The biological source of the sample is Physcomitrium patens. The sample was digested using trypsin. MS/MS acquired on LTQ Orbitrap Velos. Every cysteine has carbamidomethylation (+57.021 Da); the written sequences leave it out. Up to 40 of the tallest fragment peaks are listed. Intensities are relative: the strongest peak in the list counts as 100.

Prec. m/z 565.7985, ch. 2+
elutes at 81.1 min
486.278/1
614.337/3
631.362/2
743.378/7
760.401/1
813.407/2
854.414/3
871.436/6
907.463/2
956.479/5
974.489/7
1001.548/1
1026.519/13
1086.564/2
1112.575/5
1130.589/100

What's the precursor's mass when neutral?
The neutral mass is 1129.582 Da, from (m/z − 1.00728) × 2.

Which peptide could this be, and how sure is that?
- (+42.01)-SLQEQATRR: 99%

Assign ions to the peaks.
y5 (631.362), y6 +E (760.401), y8 +LQ (1001.548), b8 (956.479), y4-NH3 (486.278), y5-NH3 (614.337), y6-NH3 (743.378), y7-NH3 (871.436), parent (1130.589)

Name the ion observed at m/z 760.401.
The peak at m/z 760.401 is assigned to y6, which represents the last 6 residues (EQATRR), charge 1+.

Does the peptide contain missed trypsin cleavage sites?
Number missed: 1, directly after R8.